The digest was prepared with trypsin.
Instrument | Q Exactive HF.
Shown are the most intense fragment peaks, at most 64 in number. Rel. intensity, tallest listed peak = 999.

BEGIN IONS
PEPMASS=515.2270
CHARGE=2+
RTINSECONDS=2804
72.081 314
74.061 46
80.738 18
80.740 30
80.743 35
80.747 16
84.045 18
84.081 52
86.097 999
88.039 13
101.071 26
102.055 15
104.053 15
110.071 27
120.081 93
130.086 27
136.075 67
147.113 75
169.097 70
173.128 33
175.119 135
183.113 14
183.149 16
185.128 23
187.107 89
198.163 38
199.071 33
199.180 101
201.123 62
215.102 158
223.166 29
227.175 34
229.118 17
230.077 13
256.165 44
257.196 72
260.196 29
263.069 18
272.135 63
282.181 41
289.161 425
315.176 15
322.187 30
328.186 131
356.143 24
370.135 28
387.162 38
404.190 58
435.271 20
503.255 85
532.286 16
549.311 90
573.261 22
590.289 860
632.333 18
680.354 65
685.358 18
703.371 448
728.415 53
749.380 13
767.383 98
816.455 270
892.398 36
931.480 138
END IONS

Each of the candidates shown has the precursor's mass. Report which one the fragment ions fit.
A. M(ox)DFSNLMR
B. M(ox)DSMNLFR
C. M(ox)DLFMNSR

B, M(ox)DSMNLFR. Ion types: b and y; matched: 3 for A, 7 for B and 3 for C.

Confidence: secure
Assigned peaks: L/I immonium 86.097 | D immonium 88.039 | M immonium 104.053 | F immonium 120.081 | y1 175.119 | b2-CH4SO 199.071 | b2 263.069 | y2 322.187 | y3 435.271 | y4-NH3 532.286 | y4 549.311 | y5 680.354 | y6-H2O 749.380 | y6 767.383
Likely co-fragmented peptide: VDLLSVDNR (2+), giving b2 215.102 | y2 289.161 | b3 328.186 | y3 404.190 | y4 503.255 | y5 590.289 | y6 703.371 | y7 816.455 | y8 931.480